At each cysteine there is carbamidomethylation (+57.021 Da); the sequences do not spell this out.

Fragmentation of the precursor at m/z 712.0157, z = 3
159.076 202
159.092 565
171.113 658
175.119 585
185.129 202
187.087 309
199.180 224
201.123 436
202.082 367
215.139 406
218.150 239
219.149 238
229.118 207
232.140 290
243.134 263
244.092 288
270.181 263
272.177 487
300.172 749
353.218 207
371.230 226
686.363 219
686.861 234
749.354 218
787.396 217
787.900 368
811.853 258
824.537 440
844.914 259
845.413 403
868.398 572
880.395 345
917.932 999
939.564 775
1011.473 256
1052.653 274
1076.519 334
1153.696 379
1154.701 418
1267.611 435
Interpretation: LWVLCDRDPVMTWTEGR (confidence 90%)
Elemental formula: C94H144N26O27S2 | Calculated mass: 2133.0136 Da | Error: +5.5 ppm | Explained intensity: 36% | Bond coverage: 8 of 16 | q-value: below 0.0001 | Source protein: Monooxygenase, putative (SPO3692, Q5LM72)
Interpreted peaks: 917.932 y15 2+ | 300.172 b2 | 175.119 y1 | 868.398 y14 2+ | 159.092 immonium W | 272.177 a2 | 880.395 y7 | 1076.519 y9 | 232.140 y2 | 811.853 y13 2+ | 749.354 y6
Likely also present: AVVTLDLPVIQVR (2+, m/z 711.94): 171.113 b2 | 270.181 b3 | 371.230 b4 | 824.537 y7 | 939.564 y8 | 1052.653 y9 | 1153.696 y10

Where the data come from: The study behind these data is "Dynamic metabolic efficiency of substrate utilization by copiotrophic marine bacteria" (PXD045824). The study covers Alteromonas macleodii and Ruegeria pomeroyi DSS-3. Experimental condition: strain: DSS-3; material: cells; medium: glucose + acetate. The peptides result from digestion with trypsin. Measurements were performed with Orbitrap Fusion as the instrument.